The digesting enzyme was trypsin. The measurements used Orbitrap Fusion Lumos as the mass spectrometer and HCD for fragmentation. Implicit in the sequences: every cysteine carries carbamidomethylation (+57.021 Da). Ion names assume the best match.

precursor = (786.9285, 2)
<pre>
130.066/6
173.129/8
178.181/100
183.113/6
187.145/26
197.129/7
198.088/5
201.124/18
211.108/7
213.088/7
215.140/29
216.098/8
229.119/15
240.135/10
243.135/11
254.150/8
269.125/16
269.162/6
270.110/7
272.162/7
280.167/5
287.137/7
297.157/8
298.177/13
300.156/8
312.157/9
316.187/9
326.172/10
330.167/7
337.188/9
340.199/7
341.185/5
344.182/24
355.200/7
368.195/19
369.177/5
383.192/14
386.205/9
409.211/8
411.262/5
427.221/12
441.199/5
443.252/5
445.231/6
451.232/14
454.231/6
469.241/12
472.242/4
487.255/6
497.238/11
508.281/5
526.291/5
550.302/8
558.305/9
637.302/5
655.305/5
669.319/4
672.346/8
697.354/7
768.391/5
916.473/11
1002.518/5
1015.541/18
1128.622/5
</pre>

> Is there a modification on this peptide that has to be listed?
No, none to report.

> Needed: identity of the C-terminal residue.
R (arginine).

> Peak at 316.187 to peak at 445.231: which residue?
Gap: 129.044 | Match: glutamate (E) | Residue mass: 129.043

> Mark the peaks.
215.140: b2, 187.145: a2, 344.182: internal TEI, 1015.541: b9, 269.125: internal ANT-H2O, 298.177: b3-H2O, 427.221: b4-H2O, 916.473: y8, 326.172: internal TEI-H2O, 316.187: b3, 558.305: b5, 672.346: y6, 287.137: internal ANT, 197.129: b2-H2O, 445.231: b4, 1128.622: y10, 443.252: internal TEIV, 768.391: y7-NH3, 508.281: y9++

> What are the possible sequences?
ITTEIVMLNPANTR [99%]

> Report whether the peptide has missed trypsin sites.
None were missed.

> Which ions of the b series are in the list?
b2, b3, b4, b5 and b9.

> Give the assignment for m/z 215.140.
For m/z 215.140, the assignment is b2: the first 2 residues (IT), charge 1+.